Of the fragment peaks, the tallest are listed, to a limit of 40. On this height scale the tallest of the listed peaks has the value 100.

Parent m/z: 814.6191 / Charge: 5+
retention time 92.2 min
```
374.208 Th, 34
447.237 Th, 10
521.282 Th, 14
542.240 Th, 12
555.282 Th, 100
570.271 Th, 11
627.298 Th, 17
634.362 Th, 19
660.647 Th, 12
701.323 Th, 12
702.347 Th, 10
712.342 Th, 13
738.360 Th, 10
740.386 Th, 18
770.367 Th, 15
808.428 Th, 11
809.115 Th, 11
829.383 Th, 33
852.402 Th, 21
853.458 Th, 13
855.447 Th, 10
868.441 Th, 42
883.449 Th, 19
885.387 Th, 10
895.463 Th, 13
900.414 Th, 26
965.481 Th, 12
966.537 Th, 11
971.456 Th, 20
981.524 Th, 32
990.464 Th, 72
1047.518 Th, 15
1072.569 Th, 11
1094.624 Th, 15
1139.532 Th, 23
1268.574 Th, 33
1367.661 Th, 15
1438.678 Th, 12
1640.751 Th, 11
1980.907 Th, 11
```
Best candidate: IIPTLEEGLQLPSPTATSQLPLESDAVEC(+71.04)LNYQHYK
ID confidence: 90%
Modified residues: propionamide on C29
Chemical formula: C181H286N44O60S
Calculated monoisotopic mass: 4068.0402 Da
Mass error: +4.7 ppm
Cleavages seen: 14 of 35
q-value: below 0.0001
Protein match: Heterogeneous nuclear ribonucleoprotein K (HNRNPK, P61978)
Location: 104-139
Taxon: Homo sapiens
Precursor neutral mass: 4068.059 Da
Peaks accounted for: y3 447.237, y5 738.360, y6 852.402, y7 965.481, y8 1139.532, y8++ 570.271, y9 1268.574, y10 1367.661, y11 1438.678, y13 1640.751, y14++ 885.387, y16++ 990.464, y16+++ 660.647, b8 853.458, b9 966.537, b10 1094.624, internal PSPTAT 555.282, internal PTLEEG 627.298

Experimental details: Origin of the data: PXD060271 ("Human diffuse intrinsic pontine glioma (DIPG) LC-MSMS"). The sample originates from Homo sapiens. Whole cell lysates pulled down with anti-Flag affinity gel; eluates run on SDS-PAGE, Coomassie-stained, all bands excised and in-gel digested; LC-MS/MS on Q Exactive HF; proteins searched against human UniProt at 1% FDR. Digestion protease: trypsin. The instrument was Q Exactive HF, and the fragmentation method was HCD.